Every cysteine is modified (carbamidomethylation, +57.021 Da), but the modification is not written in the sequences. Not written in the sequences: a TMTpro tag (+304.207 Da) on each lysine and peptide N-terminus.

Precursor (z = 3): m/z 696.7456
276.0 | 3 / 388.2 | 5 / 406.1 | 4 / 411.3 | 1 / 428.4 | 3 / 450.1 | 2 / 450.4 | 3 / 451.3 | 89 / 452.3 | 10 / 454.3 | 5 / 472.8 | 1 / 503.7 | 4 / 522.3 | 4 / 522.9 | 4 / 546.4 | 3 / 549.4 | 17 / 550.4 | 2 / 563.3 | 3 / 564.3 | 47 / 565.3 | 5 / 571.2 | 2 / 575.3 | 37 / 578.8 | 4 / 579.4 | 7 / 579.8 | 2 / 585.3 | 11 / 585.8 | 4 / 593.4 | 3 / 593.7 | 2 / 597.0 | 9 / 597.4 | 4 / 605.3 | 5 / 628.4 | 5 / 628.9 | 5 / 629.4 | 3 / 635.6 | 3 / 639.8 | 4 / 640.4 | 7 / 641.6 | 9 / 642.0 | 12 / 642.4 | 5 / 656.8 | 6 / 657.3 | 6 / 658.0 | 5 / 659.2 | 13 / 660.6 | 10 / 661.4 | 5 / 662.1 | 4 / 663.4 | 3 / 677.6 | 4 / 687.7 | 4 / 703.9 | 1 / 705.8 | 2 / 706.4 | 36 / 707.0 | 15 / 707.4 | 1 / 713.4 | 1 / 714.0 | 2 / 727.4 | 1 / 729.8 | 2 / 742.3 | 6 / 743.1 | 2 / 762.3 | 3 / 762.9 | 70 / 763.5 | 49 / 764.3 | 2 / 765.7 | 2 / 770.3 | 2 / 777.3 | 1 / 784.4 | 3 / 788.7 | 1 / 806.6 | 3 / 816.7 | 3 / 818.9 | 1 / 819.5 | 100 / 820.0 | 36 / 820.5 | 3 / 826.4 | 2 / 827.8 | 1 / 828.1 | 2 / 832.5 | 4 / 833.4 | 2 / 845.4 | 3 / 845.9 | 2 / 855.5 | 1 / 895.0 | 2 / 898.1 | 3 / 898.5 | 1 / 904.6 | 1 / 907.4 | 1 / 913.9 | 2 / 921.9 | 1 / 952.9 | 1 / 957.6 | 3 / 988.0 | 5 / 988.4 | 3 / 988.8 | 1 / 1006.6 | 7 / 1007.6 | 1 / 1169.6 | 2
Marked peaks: {"819.5": "b11++", "451.3": "y1", "762.9": "b10++", "564.3": "y2", "706.4": "b9++", "642.0": "b8++", "585.3": "b7++", "660.6": "y3-NH3", "452.3": "y1 isotope", "1006.6": "b6", "661.4": "y3-NH3 isotope", "565.3": "y2 isotope", "677.6": "y3", "406.1": "b1", "806.6": "y4", "546.4": "y2-H2O", "1169.6": "b7", "1007.6": "b6 isotope"}
Candidate sequences:
- TEFPQVYLELLK - 99%
Mods: only the fixed ones; Elemental formula: C87[13C]14H160N16[15N]4O26; Monoisotopic mass: 2087.2164 Da; Error: -0.7 ppm; Matched intensity: 51%; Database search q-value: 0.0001; Protein match: Galactose-1-phosphate uridylyltransferase (KY5_3341c, A0A291Q9I6); Organism: Streptomyces formicae; Observed mass: 2087.215 Da

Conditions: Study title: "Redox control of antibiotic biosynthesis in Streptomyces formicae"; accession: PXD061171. Sample species: Streptomyces formicae. The sample: material: whole-cell biomass; medium: SFM agar; time: 5 days growth. Proteins were digested with trypsin. Acquisition: CID on Orbitrap Eclipse. Fragment tolerance: 0.5 m/z.